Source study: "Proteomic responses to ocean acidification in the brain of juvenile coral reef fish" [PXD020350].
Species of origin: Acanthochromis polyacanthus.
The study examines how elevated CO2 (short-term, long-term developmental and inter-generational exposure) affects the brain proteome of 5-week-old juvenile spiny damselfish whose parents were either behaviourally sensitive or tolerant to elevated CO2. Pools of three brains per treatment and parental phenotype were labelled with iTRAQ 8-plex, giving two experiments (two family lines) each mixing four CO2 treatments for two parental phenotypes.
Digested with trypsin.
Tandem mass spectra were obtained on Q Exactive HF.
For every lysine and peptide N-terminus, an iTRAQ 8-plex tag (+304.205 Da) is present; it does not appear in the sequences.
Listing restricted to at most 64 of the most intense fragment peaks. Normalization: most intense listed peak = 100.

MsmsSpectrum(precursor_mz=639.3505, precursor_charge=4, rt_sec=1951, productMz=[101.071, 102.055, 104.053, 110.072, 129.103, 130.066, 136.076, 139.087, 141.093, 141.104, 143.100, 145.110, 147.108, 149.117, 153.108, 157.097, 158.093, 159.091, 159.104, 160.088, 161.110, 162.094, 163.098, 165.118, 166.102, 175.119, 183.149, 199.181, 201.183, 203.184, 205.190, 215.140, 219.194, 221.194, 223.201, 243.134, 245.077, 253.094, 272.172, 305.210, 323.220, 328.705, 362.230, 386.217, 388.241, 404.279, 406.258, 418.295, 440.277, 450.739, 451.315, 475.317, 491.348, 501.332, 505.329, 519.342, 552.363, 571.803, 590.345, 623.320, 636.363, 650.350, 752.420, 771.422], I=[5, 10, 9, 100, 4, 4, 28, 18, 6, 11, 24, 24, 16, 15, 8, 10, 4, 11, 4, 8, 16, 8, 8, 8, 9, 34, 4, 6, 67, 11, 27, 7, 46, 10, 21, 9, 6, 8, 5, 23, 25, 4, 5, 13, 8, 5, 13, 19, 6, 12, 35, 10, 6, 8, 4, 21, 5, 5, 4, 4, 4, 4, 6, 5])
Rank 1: TLHDELEIIEGMKFDR
Certainty: 99%
Elemental formula: C99[13C]14H184N28[15N]2O34S; Calculated mass: 2553.3722 Da; Cleavages seen: 8 of 15; Residues the ladder does not order: L6-E7, I9-D15
Explained peaks: imm(E) (102.055), imm(M) (104.053), imm(H) (110.072), y1-NH3 (158.093), y1 (175.119), whole tag (305.210), b3^2 (328.705), b4^2 (386.217), b1 (406.258), b5^2 (450.739), a2 (491.348), b2-H2O (501.332), b2 (519.342), b7^2 (571.803), y8^2 (650.350), b4 (771.422)